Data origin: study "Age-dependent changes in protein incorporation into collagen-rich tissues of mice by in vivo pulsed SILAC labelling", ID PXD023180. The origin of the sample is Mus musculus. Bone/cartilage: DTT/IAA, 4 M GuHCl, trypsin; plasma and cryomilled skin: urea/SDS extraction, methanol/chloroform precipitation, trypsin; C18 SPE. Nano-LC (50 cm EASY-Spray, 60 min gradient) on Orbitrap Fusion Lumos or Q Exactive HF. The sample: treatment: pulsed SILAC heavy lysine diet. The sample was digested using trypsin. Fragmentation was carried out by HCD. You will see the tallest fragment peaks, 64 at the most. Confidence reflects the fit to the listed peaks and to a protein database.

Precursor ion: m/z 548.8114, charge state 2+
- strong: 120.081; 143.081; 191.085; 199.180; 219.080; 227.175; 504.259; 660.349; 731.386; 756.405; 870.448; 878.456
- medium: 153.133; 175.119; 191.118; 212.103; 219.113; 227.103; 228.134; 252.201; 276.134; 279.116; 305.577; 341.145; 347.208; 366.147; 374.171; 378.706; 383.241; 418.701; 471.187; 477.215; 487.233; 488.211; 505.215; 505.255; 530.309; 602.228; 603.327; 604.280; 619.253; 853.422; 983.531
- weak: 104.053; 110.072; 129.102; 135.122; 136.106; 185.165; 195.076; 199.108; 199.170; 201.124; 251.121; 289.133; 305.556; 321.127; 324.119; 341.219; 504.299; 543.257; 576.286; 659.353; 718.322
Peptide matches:
1. IINPEFMVK(+6) 99%
Chemical formula: C45[13C]6H83N11O13S; Theoretical neutral mass: 1095.6094 Da; Backbone bonds with an ion: 8 of 8; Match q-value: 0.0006; Species: Mus musculus; Observed mass: 1095.608 Da; Order not fixed by the main ion series: none
What each peak is:
* 153.133 = y1
* 252.201 = y2
* 383.241 = y3
* 530.309 = y4
* 659.353 = y5
* 756.405 = y6
* 378.706 = y6(2+)
* 870.448 = y7
* 983.531 = y8
* 227.175 = b2
* 341.219 = b3
* 135.122 = y1-H2O
* 136.106 = y1-NH3
* 853.422 = y7-NH3
* 199.180 = a2
* 341.145 = int(NPE)
* 374.171 = int(PEF)
* 488.211 = int(NPEF)
* 505.215 = int(PEFM)
* 604.280 = int(PEFMV)
* 104.053 = imm(M)
* 120.081 = imm(F)